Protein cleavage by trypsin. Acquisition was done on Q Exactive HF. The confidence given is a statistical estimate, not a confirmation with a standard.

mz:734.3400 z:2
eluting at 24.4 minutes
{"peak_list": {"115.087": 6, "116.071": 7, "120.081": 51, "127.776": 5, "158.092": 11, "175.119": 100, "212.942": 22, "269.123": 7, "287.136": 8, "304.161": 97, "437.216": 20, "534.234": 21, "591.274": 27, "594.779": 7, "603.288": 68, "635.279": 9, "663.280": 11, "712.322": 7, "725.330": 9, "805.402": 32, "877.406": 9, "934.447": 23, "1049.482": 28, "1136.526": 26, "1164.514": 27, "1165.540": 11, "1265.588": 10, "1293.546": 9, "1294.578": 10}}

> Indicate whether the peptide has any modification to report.
No, there is none to report.

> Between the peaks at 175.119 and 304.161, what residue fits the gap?
Difference 129.042, in line with glutamate (E) (residue mass 129.043).

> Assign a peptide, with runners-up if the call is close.
1) FDRDETLGTEER (confidence 99%)

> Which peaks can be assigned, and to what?
175.12 y1, 304.16 y2, 591.27 y5, 805.40 y7, 934.45 y8, 1049.48 y9, 603.29 y10++, 534.23 b4, 663.28 b5, 877.41 b7, 1164.51 b10, 1293.55 b11, 158.09 y1-NH3, 287.14 y2-NH3, 594.78 y10-NH3++, 635.28 a5, 1136.53 a10, 725.33 p-H2O++, 120.08 immonium F

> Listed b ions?
b4, b5, b7, b10 and b11.

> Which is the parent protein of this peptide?
Pyruvate kinase (SAMN04488557_0601, A0A1I7MWM5, Hyphomicrobium facile), residues 95 to 106.

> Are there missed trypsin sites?
Number missed: 1, directly after R3.

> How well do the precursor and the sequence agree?
Calc. m/z 734.3392, error +1.2 ppm.